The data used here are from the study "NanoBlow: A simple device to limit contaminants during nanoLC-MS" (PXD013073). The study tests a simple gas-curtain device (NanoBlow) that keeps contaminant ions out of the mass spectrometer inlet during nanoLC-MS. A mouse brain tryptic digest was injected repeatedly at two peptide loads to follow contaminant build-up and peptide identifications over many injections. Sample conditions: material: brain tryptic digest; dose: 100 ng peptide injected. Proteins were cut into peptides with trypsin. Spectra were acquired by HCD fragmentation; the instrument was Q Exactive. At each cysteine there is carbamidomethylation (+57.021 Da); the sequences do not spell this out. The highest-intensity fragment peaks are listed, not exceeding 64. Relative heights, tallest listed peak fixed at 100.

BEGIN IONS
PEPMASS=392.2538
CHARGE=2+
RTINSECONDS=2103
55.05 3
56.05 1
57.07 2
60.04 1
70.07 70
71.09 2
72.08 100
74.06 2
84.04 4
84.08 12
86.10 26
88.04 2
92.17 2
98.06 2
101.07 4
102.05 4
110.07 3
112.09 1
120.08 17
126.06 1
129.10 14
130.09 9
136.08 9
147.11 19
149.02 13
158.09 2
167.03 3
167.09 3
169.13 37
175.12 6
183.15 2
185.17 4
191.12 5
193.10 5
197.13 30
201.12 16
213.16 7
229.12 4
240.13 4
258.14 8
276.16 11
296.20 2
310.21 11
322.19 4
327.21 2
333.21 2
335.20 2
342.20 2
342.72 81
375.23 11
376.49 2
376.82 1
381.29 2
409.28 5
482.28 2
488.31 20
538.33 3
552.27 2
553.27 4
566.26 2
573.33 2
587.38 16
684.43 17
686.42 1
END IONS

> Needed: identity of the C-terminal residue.
That is lysine (K).

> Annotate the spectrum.
70.07: P immonium; 72.08: V immonium; 84.04: E-H2O immonium; 84.08: K-NH3 immonium; 86.10: L/I immonium; 102.05: E immonium; 129.10: y1-H2O+; 130.09: y1-NH3+; 147.11: y1+; 169.13: a2+; 185.17: int. VI-CO; 197.13: b2+; 201.12: int. VE-CO; 213.16: int. VI; 229.12: int. VE; 258.14: y2-H2O+; 276.16: y2+; 296.20: b3+; 310.21: int. PVI; 342.20: int. IVE; 342.72: y6++; 375.23: y3+; 381.29: a4+; 409.28: b4+; 488.31: y4+; 538.33: int. PVIVE; 587.38: y5+; 684.43: y6+

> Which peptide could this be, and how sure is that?
1) VPVIVEK	99%

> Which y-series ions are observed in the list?
y1, y2, y3, y4, y5 and y6.

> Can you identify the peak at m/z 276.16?
That's y2+ at m/z 276.16, in other words the last 2 residues (EK), charge 1+.

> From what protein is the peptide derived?
Gamma-aminobutyric acid receptor-associated protein-like 1 (Gabarapl1, Q8R3R8), residues 29 to 35 (not unique: other genes encoding it, 2).

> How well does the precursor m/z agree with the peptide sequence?
The m/z should be 392.2524 in theory, so the error is +3.6 ppm.